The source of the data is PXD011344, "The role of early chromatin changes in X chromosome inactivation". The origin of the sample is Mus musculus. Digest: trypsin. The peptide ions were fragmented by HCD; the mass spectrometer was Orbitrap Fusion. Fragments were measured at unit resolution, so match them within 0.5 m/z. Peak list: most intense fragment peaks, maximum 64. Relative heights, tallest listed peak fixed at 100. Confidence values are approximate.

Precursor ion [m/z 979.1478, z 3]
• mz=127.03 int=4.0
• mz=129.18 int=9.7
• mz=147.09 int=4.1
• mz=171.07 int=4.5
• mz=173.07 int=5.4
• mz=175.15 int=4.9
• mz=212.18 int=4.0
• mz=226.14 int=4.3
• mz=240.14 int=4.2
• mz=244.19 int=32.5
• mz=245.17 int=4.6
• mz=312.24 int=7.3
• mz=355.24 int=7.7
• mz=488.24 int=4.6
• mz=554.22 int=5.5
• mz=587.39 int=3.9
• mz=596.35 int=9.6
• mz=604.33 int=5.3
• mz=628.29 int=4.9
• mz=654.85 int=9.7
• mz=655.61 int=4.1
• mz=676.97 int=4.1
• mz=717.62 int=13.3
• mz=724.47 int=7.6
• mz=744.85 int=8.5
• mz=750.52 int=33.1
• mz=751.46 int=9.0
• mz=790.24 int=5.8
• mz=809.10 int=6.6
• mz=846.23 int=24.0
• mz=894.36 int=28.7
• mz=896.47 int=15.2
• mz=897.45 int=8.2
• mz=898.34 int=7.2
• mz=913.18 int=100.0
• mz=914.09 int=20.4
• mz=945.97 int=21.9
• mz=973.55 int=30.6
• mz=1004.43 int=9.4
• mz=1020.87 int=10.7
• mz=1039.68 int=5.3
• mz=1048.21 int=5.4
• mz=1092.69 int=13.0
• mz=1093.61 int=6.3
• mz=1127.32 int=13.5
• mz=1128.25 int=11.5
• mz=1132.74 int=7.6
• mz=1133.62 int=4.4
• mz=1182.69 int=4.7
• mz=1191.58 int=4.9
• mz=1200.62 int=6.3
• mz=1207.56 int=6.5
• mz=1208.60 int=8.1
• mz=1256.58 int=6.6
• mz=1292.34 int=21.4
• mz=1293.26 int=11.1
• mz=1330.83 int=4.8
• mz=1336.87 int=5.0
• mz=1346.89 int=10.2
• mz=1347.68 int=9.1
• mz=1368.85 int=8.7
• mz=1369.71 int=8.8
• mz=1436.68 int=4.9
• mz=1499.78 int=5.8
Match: TPGPPSSQGSPVDTQPAAQKDSSQTLEPK
Confidence in the match: probable, 90%
Molecular formula: C123H199N35O48
Monoisotopic mass: 2934.4207 Da
Mass error: +0.3 ppm
Matched intensity: 57%
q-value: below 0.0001
Protein match: Synaptojanin-1 (Synj1, Q8CHC4)
Protein's organism: Mus musculus
Precursor neutral mass: 2934.422 Da
Peak assignments: 129.18 [y1-H2O+], 147.09 [y1+], 171.07 [a2+], 226.14 [y2-H2O+], 244.19 [y2+], 355.24 [y3-H2O+], 587.39 [y5+], 596.35 [a7+], 654.85 [b14++], 724.47 [a8+], 750.52 [y14++], 894.36 [y26+++], 896.47 [b10+], 897.45 [b10+ isotope], 913.18 [y27+++], 973.55 [parent-H2O+++], 1004.43 [y9+], 1020.87 [y19++], 1092.69 [y21++ or b12+], 1132.74 [y10+], 1133.62 [y10+ isotope], 1207.56 [b13+], 1292.34 [y25++], 1346.89 [b27++], 1436.68 [b15+], 1499.78 [y14+]